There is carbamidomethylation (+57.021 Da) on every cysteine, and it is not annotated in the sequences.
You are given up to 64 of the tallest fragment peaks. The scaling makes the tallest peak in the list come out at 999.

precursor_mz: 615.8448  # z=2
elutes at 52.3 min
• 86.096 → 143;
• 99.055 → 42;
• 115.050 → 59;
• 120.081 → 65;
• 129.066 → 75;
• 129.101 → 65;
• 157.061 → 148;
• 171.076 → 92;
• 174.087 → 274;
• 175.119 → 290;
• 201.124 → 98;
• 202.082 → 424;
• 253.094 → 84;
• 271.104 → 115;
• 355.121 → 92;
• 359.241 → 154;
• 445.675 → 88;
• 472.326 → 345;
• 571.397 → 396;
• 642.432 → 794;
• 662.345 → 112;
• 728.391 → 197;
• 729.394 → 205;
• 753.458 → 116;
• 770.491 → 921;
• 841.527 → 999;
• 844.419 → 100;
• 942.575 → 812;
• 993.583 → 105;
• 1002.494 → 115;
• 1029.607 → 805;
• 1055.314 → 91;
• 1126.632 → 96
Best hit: NSSTAQAVLALR
Certainty: confident, 99%
Mods: none
Monoisotopic mass: 1229.6728 Da
Explained intensity: 77%
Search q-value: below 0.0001
Organism: Toxoplasma gondii
Stretches of unproven order: N1-S2, A10-L11
Ions assigned:
86.096  imm(L/I)
174.087  a2
175.119  y1
202.082  b2
271.104  b3-H2O
359.241  y3
472.326  y4
571.397  y5
642.432  y6
753.458  y7-NH3
770.491  y7
841.527  y8
942.575  y9
1029.607  y10

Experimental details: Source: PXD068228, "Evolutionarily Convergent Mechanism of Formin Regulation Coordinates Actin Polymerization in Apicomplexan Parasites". The sample was taken from Toxoplasma gondii ME49. Experimental condition: strain: ME49; extract: in-gel tryptic digest. The enzyme used for digestion was trypsin. For these measurements the instrument was Orbitrap Eclipse.